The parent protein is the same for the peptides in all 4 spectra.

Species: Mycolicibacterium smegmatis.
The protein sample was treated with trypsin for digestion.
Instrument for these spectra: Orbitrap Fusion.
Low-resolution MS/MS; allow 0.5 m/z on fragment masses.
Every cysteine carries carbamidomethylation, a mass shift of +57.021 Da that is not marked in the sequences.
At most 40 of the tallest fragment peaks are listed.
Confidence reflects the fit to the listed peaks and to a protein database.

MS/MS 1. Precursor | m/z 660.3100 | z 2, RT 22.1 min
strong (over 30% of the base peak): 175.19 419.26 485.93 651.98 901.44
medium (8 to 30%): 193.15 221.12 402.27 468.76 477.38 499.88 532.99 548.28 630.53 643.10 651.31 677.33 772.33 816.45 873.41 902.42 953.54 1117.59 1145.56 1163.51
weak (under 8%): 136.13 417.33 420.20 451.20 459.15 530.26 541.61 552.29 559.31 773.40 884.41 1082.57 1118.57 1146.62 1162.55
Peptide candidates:
1. GYEHREEPFR (confidence 0.99)
Peak identities: y7(2+) = 485.93; y3 = 419.26; y1 = 175.19; b7 = 901.44; a2 = 193.15; a7 = 873.41; y5 = 677.33; y3-NH3 = 402.27; y4 = 548.28; b9 = 1145.56; b8(2+) = 499.88; b2 = 221.12; y6-NH3 = 816.45; y7-NH3 = 953.54; b7 isotope = 902.42; b6 = 772.33; prec-H2O(2+) = 651.31; y3 isotope = 420.20; b7-NH3 = 884.41; b7(2+) = 451.20; immonium Y = 136.13; y4-H2O = 530.26; y8-NH3 = 1082.57; b6 isotope = 773.40; b9 isotope = 1146.62; a4 = 459.15; y6(2+) = 417.33

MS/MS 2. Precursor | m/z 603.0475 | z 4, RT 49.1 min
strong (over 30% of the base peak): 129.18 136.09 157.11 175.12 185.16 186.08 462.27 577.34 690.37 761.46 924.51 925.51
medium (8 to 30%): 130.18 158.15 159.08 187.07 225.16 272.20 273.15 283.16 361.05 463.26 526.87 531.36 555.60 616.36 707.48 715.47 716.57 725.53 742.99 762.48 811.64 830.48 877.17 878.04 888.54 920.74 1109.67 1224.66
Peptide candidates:
1. LASGQLSHDYIDGKYAIDTGER (confidence 0.99)
Peak identities: y1-H2O or a2 = 157.11; y8 = 924.51; y7 = 761.46; y4 = 462.27; b2 = 185.16; y6 = 690.37; y8 isotope = 925.51; y5 = 577.34; immonium Y = 136.09; y1 = 175.12; y16(2+) = 920.74; y7 isotope = 762.48; y10(2+) = 555.60; y15(2+) = 877.17; y4 isotope = 463.26; b3 = 272.20; y10 = 1109.67; y9(2+) = 526.87; y11 = 1224.66

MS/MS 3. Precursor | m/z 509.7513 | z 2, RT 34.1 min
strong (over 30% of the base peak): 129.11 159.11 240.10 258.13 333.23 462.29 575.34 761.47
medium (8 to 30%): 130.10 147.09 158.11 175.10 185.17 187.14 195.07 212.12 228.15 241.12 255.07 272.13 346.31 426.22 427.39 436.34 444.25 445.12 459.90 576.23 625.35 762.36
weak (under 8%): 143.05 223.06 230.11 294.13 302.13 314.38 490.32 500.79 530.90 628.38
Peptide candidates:
1. EQWIEGTR (confidence 0.99)
Peak identities: y6 = 761.47; y4 = 462.29; immonium W = 159.11; y5 = 575.34; y3 = 333.23; b2 = 258.13; b2-H2O = 240.10; y1 = 175.10; b3-H2O = 426.22; y6 isotope = 762.36; b3 = 444.25; y5 isotope = 576.23; y1-NH3 = 158.11; a2 = 230.11; prec-H2O(2+) = 500.79

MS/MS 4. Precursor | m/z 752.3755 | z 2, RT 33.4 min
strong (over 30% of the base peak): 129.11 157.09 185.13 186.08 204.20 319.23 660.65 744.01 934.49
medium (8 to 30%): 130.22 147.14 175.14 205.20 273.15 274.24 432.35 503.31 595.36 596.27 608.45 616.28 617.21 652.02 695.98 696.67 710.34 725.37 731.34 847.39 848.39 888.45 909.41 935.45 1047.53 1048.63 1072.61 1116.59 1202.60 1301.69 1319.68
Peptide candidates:
1. LASGQLSHDYIDGK (confidence 0.99)
Peak identities: y2 = 204.20; y3 = 319.23; y12(2+) = 660.65; a2 = 157.09; y8 = 934.49; b2 = 185.13; y1-H2O = 129.11; y9 = 1047.53; y7 = 847.39; y1 = 147.14; y8 isotope = 935.45; y5 = 595.36; y6 = 710.34; y9 isotope = 1048.63; y13(2+) = 695.98; y12 = 1319.68; y4 = 432.35; y7 isotope = 848.39; y12-H2O = 1301.69; b10 = 1072.61; b9 = 909.41; y5 isotope = 596.27

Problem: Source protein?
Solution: Orotate phosphoribosyltransferase (pyrE, I7GB03).

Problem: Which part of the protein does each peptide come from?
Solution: GYEHREEPFR (22-31), LASGQLSHDYIDGK (32-45), LASGQLSHDYIDGKYAIDTGER (32-53), EQWIEGTR (110-117).

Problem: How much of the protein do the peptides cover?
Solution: 21% (40 of 192 residues).